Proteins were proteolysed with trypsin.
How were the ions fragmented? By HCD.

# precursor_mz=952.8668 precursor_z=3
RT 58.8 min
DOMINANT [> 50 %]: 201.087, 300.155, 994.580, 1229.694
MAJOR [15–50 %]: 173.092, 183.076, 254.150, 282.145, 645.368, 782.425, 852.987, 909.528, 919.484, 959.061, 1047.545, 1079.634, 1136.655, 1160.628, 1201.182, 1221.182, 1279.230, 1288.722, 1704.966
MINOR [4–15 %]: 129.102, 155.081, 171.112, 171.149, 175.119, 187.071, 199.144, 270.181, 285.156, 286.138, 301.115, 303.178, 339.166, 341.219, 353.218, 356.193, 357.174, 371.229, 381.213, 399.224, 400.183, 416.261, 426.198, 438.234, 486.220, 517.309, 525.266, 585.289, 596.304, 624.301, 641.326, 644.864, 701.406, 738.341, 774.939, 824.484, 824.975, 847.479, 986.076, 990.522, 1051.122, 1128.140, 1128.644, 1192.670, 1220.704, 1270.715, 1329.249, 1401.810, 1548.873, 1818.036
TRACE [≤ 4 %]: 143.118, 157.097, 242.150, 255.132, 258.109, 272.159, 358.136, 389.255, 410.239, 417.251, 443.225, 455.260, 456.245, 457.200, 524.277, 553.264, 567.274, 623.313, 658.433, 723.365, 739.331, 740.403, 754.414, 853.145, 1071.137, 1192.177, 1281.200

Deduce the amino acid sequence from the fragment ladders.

Neutral precursor mass: 2855.579 Da, from m/z 952.8668 at charge 3+.

The y ladder begins at 19.018 (water plus a proton) and is read from the C-terminus:
y1 175.119: +156.101 = R
y2 303.178: +128.059 = Q
y3 416.261: +113.083 = L/I
y4 517.309: +101.048 = T
y5 645.368: +128.059 = Q
y6 782.425: +137.057 = H
y7 919.484: +137.059 = H
y8 990.522: +71.038 = A
y9 1047.545: +57.023 = G
y10 1160.628: +113.083 = L/I
y11 1288.722: +128.094 = K
y12 1401.810: +113.088 = L/I
y13 1548.873: +147.063 = F
y? 1704.966: +156.093 = a gap that may be R, or G + V (this step gives no order)
y? 1818.036: +113.070 = L/I
Delta mass, final y ion to intact peptide (MH+): 1038.55 = a stretch that the mass alone does not identify

From the N-terminus, the b series, with one proton (1.007) as its origin:
b2 201.087: +200.080 = a gap that may be A + E (this step gives no order)
b3 300.155: +99.068 = V
b4 399.224: +99.069 = V
b5 456.245: +57.021 = G
b6 585.289: +129.044 = E

Given the precursor mass, the b ion at 585.289 and the y ion at 1818.036 break bonds that are 454.27 apart: a stretch that the mass alone does not identify

Together the steps give [gap 200.080]VVGE[gap 454.27]L[gap 156.093]FLKLGAHHQTLQR, with each open stretch written as its mass. L is written for L/I.

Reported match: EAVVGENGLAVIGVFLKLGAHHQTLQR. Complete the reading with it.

The gap of 200.080 is EA, calculated 200.080.
The gap of 454.27 is NGLAV, calculated 454.254.
The gap of 156.093 is GV, calculated 156.090.
Calculated mass 2855.577 Da; observed 2855.579 Da.

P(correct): 99%
Explained peaks:
175.119 → y1
303.178 → y2
416.261 → y3
517.309 → y4
645.368 → y5
782.425 → y6
919.484 → y7
990.522 → y8
1047.545 → y9
524.277 → y9^2
1160.628 → y10
1288.722 → y11
644.864 → y11^2
1401.810 → y12
701.406 → y12^2
1548.873 → y13
774.939 → y13^2
1704.966 → y15
852.987 → y15^2
1818.036 → y16
909.528 → y16^2
959.061 → y17^2
994.580 → y18^2
1051.122 → y19^2
1079.634 → y20^2
1136.655 → y21^2
1201.182 → y22^2
1229.694 → y23^2
1279.230 → y24^2
853.145 → y24^3
201.087 → b2
300.155 → b3
399.224 → b4
456.245 → b5
585.289 → b6
1270.715 → y11-H2O
986.076 → y18-NH3^2
1128.140 → y21-NH3^2
1192.177 → y22-H2O^2
1192.670 → y22-NH3^2
183.076 → b2-H2O
282.145 → b3-H2O
381.213 → b4-H2O
438.234 → b5-H2O
567.274 → b6-H2O
738.341 → b8-H2O
739.331 → b8-NH3
173.092 → a2
272.159 → a3
371.229 → a4
129.102 → int. VG-CO
143.118 → int. AV-CO
157.097 → int. VG
171.112 → int. AV
171.149 → int. VV-CO
187.071 → int. GE
199.144 → int. VV
242.150 → int. LQ
270.181 → int. AVV
285.156 → int. NGL
286.138 → int. VGE
301.115 → int. GEN
341.219 → int. GLAV
356.193 → int. NGLA
358.136 → int. GENG
389.255 → int. FLK
400.183 → int. VGEN
417.251 → int. IGVF
1128.644 → y21-NH3^2 iso1